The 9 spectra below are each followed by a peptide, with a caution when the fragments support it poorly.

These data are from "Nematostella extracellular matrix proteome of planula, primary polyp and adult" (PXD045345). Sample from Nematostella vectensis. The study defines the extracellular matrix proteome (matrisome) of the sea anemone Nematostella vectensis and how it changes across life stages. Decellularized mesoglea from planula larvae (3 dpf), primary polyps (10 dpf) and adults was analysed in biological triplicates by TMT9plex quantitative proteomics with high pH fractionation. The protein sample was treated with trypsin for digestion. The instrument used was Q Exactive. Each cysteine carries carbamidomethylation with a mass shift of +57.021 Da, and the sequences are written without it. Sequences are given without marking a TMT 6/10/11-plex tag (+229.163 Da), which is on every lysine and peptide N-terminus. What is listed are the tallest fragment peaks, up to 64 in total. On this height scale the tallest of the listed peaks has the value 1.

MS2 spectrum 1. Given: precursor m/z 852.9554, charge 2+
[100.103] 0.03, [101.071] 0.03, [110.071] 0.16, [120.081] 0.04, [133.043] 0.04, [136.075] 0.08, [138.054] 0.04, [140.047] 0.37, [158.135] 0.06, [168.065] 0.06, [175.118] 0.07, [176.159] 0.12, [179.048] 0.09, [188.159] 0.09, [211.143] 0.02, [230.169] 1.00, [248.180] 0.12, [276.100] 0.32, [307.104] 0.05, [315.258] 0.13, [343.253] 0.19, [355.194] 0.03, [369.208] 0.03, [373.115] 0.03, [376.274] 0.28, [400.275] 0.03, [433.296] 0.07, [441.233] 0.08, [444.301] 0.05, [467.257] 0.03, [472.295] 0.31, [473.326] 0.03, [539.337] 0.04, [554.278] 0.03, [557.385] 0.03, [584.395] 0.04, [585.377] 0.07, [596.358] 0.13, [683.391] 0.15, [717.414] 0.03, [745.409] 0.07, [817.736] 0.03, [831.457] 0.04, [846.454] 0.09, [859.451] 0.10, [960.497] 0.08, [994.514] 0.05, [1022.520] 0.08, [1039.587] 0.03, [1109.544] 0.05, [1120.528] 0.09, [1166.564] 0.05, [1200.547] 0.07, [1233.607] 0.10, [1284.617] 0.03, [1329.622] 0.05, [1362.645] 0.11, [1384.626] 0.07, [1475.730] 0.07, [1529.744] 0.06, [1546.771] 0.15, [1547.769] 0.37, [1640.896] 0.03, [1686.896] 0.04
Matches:
1) LELCNYSGYK (99%)
Chemical formula: C71[13C]8H123N15[15N]2O22S
Error: +0.2 ppm
Protein match: Large ribosomal subunit protein eL24 (NEMVEDRAFT_v1g247521, A7SUQ5)
Peak assignments: 230.169 = cleaved tag, 472.295 = b2, 376.274 = y1, 343.253 = b1, 683.391 = y4, 315.258 = a1, 596.358 = y3, 1362.645 = y9, 1233.607 = y8, 859.451 = b5, 846.454 = y5, 1120.528 = y7, 960.497 = y6, 136.075 = Y immonium, 1022.520 = b6, 585.377 = b3, 745.409 = b4, 1109.544 = b7, 1166.564 = b8, 1329.622 = b9, 444.301 = a2, 994.514 = a6, 831.457 = a5, 133.043 = C(cam) immonium, 539.337 = y2, 557.385 = a3, 717.414 = a4

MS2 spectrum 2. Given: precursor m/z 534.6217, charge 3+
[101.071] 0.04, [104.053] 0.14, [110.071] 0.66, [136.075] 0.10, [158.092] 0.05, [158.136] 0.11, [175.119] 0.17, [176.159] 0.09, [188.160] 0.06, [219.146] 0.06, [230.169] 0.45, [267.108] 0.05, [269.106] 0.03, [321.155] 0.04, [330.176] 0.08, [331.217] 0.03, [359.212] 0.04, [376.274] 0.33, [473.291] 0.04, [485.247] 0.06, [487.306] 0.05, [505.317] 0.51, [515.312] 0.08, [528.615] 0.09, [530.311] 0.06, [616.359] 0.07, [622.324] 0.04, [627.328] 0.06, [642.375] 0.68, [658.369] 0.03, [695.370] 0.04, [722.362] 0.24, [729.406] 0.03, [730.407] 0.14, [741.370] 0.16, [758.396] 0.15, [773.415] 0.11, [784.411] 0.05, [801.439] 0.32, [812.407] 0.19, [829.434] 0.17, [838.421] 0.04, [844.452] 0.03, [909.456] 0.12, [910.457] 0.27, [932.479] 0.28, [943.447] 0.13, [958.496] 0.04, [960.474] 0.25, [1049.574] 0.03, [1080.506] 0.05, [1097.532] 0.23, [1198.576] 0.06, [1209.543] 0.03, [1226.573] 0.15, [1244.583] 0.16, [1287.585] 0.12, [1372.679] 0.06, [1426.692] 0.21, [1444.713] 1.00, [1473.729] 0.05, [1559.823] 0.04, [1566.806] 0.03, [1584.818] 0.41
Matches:
1) ERENAMHEK (99%)
Chemical formula: C61[13C]8H114N18[15N]2O21S
Error: +2.2 ppm
Protein match: FERM domain-containing protein (NEMVEDRAFT_v1g247943, A7SXF9)
Peak assignments: 642.375 = y3, 110.071 = H immonium, 505.317 = y2, 230.169 = cleaved tag, 376.274 = y1, 801.439 = a5, 932.479 = a6, 960.474 = b6, 1097.532 = b7, 812.407 = b5-NH3, 829.434 = b5, 741.370 = b4-NH3, 1226.573 = b8, 758.396 = b4, 730.407 = a4, 104.053 = M immonium, 943.447 = b6-NH3, 773.415 = y4, 528.615 = precursor-H2O^3+, 515.312 = b2, 616.359 = a3, 1198.576 = a8, 627.328 = b3-NH3, 487.306 = y2-H2O, 267.108 = int(HE), 1080.506 = b7-NH3, 622.324 = y8^2+, 958.496 = y6, 359.212 = b1, 331.217 = a1, 1209.543 = b8-NH3, 269.106 = int(MH), 844.452 = y5

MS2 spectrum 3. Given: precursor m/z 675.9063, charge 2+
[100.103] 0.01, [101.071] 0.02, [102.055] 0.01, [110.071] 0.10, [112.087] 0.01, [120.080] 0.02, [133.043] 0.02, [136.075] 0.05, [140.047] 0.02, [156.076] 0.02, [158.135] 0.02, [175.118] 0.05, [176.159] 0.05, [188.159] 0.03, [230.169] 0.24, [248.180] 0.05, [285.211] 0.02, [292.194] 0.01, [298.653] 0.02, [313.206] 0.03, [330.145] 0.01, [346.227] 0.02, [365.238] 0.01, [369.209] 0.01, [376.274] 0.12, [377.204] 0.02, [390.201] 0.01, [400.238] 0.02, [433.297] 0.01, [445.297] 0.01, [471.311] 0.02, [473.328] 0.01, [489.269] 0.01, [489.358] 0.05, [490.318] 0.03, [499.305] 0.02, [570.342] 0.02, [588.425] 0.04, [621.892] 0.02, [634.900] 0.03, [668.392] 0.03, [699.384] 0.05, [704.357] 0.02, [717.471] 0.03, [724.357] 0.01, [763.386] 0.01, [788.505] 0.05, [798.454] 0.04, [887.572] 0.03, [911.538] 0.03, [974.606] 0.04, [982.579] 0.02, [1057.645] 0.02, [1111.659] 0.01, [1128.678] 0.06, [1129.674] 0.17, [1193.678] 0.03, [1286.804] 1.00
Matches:
1) M(ox)SVAEVLK (90%)
Chemical formula: C54[13C]8H109N11[15N]2O17S
Error: -1.0 ppm
Protein match: phosphoglucomutase (alpha-D-glucose-1,6-bisphosphate-dependent) (NEMVEDRAFT_v1g235307, A7SDH5)
Peak assignments: 230.169 = cleaved tag, 376.274 = y1, 788.505 = y5, 489.358 = y2, 699.384 = b5-CH4SO, 798.454 = b6-CH4SO, 974.606 = y7, 588.425 = y3, 911.538 = b7-CH4SO, 717.471 = y4, 887.572 = y6, 499.305 = b3-CH4SO, 570.342 = b4-CH4SO, 377.204 = b1, 400.238 = b2-CH4SO, 102.055 = E immonium, 763.386 = b5

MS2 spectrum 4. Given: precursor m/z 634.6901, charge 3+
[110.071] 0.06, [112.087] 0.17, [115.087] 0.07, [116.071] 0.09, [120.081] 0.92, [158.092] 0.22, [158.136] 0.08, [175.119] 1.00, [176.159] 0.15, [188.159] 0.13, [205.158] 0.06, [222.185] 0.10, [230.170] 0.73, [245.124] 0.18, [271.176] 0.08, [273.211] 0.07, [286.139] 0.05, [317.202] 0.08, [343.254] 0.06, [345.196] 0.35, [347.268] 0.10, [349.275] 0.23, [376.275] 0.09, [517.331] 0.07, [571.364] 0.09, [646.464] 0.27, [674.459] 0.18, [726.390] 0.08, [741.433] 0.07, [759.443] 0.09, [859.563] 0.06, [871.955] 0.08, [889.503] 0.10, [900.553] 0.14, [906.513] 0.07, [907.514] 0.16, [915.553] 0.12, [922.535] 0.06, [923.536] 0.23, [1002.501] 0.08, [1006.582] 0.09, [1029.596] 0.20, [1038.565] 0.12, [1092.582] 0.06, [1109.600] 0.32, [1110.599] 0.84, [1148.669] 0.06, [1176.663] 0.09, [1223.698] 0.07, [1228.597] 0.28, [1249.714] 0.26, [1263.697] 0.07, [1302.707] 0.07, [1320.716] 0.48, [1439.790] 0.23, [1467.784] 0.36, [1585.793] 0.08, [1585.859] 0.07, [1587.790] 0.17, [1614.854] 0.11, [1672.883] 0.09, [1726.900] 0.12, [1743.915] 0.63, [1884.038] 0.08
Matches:
1) SKPEEFSGFFLR (99%)
Chemical formula: C84[13C]8H138N18[15N]2O23
Error: +1.7 ppm
Peak assignments: 175.119 = y1, 120.081 = F immonium, 230.170 = cleaved tag, 1320.716 = b8, 1467.784 = b9, 1228.597 = y10, 646.464 = a2, 1439.790 = a9, 158.092 = y1-NH3, 1029.596 = b5, 674.459 = b2, 112.087 = R-NH3 immonium, 900.553 = b4, 1614.854 = b10, 1176.663 = b6, 726.390 = y6, 317.202 = b1, 1002.501 = y8, 271.176 = y2-NH3, 1263.697 = b7, 1585.859 = y11, 1302.707 = b8-H2O, 1148.669 = a6

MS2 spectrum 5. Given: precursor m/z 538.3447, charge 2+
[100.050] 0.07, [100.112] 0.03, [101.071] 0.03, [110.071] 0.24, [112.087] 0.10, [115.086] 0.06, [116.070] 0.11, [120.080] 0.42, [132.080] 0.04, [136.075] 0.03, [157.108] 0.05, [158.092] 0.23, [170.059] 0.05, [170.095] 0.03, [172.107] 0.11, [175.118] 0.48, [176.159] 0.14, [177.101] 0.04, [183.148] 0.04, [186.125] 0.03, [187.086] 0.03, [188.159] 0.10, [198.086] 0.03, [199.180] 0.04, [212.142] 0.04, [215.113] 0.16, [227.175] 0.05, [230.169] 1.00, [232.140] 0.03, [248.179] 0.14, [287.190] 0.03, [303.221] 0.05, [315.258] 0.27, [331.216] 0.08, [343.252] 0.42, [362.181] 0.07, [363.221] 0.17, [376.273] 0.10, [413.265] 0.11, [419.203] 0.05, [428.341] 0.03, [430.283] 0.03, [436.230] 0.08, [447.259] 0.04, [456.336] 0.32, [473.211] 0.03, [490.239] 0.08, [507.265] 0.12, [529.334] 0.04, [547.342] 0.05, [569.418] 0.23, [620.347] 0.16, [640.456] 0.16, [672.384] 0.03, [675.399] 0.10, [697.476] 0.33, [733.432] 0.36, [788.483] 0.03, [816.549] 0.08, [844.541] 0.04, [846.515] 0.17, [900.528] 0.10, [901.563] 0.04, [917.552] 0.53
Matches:
1) ILIAGFGR (99%)
Chemical formula: C48[13C]4H87N12[15N]O11
Error: -0.4 ppm
Protein match: Kazal-like domain-containing protein (NEMVEDRAFT_v1g107508, A7S7B8)
Peak assignments: 230.169 = cleaved tag, 175.118 = y1, 343.252 = b1, 120.080 = F immonium, 733.432 = y7, 697.476 = b5, 456.336 = b2, 315.258 = a1, 158.092 = y1-NH3, 569.418 = b3, 215.113 = y2-NH3, 620.347 = y6, 640.456 = b4, 507.265 = y5, 112.087 = R-NH3 immonium, 436.230 = y4, 816.549 = a6, 490.239 = y5-NH3, 362.181 = y3-NH3, 227.175 = int(LI), 419.203 = y4-NH3, 157.108 = y1-H2O, 844.541 = b6, 529.334 = precursor-H2O^2+, 901.563 = b7, 199.180 = int(LI-CO), 428.341 = a2, 232.140 = y2

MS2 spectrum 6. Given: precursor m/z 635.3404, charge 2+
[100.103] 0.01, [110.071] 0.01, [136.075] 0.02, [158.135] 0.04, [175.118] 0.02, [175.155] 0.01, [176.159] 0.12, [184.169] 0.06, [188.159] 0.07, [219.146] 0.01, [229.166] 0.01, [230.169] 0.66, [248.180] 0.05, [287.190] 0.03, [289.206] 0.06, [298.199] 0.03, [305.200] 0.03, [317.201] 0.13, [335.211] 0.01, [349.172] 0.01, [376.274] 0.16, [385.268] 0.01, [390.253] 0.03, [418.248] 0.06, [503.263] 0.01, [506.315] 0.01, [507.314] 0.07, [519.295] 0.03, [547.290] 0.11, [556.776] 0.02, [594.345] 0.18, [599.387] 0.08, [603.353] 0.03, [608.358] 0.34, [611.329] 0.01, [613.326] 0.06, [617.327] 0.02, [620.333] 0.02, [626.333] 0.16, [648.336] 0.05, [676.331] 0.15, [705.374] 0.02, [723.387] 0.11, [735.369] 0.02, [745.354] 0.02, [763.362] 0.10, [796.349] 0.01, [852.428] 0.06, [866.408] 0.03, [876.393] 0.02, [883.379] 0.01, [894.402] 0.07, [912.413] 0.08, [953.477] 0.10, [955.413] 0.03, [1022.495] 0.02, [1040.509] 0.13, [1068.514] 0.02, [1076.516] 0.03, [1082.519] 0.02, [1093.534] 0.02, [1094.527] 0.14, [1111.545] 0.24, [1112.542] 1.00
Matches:
1) STEESMK (99%)
Chemical formula: C47[13C]8H94N10[15N]2O19S
Error: -2.0 ppm
Protein match: FERM, RhoGEF and pleckstrin domain-containing protein 2 (NEMVEDRAFT_v1g216385, A7SRN5)
Peak assignments: 230.169 = cleaved tag, 594.345 = y3, 376.274 = y1, 626.333 = precursor-H2O^2+, 676.331 = b4, 317.201 = b1, 547.290 = b3, 723.387 = y4, 763.362 = b5, 953.477 = y6, 894.402 = b6, 507.314 = y2, 289.206 = a1, 852.428 = y5, 418.248 = b2, 648.336 = a4, 519.295 = a3, 866.408 = a6, 390.253 = a2, 876.393 = b6-H2O, 735.369 = a5, 745.354 = b5-H2O, 705.374 = y4-H2O

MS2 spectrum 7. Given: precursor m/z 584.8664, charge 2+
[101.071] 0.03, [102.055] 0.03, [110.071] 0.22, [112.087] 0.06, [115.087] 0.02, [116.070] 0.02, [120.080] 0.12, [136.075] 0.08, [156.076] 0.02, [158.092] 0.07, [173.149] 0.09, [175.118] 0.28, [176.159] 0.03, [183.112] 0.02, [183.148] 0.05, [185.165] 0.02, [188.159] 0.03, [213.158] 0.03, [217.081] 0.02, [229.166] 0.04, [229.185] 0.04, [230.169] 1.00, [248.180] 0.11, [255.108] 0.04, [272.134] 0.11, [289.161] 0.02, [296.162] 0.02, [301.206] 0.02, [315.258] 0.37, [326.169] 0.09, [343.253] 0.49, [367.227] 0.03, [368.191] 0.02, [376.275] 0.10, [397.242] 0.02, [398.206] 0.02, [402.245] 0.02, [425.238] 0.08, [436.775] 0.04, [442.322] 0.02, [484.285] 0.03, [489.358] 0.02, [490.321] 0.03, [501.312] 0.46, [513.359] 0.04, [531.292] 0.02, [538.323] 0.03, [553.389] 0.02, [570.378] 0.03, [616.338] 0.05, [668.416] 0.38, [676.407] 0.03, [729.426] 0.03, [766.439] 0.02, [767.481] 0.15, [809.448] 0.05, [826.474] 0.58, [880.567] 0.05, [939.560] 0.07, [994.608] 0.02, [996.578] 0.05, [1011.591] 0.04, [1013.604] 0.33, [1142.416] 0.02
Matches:
1) LPIDVLNR (99%)
Chemical formula: C50[13C]4H94N13[15N]O14
Error: +0.3 ppm
Protein match: Vitellogenin (NEMVEDRAFT_v1g205229, A7S177)
Peak assignments: 230.169 = cleaved tag, 826.474 = y7, 343.253 = b1, 501.312 = y4, 668.416 = b4, 315.258 = a1, 175.118 = y1, 767.481 = b5, 272.134 = y2-NH3, 326.169 = int(PID), 425.238 = int(PIDV), 158.092 = y1-NH3, 112.087 = R-NH3 immonium, 616.338 = y5, 809.448 = y7-NH3, 880.567 = b6, 538.323 = int(PIDVL), 484.285 = y4-NH3, 213.158 = int(VL), 729.426 = y6, 289.161 = y2, 402.245 = y3, 553.389 = b3, 185.165 = int(VL-CO), 994.608 = b7

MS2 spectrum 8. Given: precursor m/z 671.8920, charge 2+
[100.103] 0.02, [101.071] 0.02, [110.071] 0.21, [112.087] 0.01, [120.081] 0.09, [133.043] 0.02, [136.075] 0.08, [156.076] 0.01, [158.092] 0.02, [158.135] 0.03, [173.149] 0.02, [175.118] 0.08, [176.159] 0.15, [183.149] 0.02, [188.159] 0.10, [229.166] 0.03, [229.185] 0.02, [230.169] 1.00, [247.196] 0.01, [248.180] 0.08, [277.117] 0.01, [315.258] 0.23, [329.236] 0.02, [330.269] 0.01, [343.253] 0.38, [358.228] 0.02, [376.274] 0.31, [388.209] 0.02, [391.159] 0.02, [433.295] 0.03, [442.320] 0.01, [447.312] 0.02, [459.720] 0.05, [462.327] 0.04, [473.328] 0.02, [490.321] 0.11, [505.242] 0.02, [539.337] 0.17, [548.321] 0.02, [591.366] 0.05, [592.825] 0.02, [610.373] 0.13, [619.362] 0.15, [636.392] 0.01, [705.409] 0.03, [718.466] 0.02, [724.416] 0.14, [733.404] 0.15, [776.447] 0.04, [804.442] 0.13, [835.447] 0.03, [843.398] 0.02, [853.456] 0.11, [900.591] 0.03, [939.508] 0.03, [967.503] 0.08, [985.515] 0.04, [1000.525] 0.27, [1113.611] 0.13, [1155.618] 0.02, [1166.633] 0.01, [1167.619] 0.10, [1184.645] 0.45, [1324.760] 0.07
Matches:
1) LFENAYK (99%)
Chemical formula: C58[13C]8H101N11[15N]2O16
Error: -0.3 ppm
Protein match: Pesticin C-terminal domain-containing protein (NEMVEDRAFT_v1g196964, A7RGW1)
Peak assignments: 230.169 = cleaved tag, 343.253 = b1, 376.274 = y1, 1000.525 = y6, 315.258 = a1, 539.337 = y2, 619.362 = b3, 733.404 = b4, 724.416 = y4, 804.442 = b5, 610.373 = y3, 490.321 = b2, 853.456 = y5, 120.081 = F immonium, 136.075 = Y immonium, 967.503 = b6, 591.366 = a3, 776.447 = a5, 462.327 = a2, 939.508 = a6, 705.409 = a4, 835.447 = y5-H2O, 391.159 = int(FEN), 277.117 = int(FE)

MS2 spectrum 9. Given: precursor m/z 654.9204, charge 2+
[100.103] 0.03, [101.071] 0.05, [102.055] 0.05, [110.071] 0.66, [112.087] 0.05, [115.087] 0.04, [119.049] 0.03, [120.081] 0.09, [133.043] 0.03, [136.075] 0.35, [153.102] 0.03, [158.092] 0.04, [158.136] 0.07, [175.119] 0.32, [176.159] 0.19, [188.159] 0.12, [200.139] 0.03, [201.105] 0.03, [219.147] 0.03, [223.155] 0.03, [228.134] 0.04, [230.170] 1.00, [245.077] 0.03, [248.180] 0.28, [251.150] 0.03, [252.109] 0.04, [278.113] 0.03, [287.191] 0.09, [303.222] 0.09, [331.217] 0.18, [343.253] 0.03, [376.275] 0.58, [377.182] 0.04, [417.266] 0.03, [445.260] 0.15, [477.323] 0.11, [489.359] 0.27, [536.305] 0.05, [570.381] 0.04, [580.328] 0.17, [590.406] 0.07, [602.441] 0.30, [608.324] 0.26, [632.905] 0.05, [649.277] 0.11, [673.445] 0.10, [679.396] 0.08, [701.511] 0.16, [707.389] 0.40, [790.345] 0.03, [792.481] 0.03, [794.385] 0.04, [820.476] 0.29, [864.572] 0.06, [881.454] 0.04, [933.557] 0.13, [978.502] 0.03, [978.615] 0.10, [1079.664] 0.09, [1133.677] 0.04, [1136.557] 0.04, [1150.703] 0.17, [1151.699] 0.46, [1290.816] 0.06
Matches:
1) TNYVIIK (50%)
2) TNYVLIK (50%)
I/L variants: identical fragment masses.
Peak assignments for the first candidate: 230.170 = cleaved tag, 376.275 = y1, 707.389 = b4, 136.075 = Y immonium, 602.441 = y3, 820.476 = b5, 489.359 = y2, 608.324 = b3, 331.217 = b1, 580.328 = a3, 701.511 = y4, 445.260 = b2, 933.557 = b6, 978.615 = y6, 303.222 = a1, 679.396 = a4, 864.572 = y5, 377.182 = int(NYV), 792.481 = a5, 278.113 = int(NY), 417.266 = a2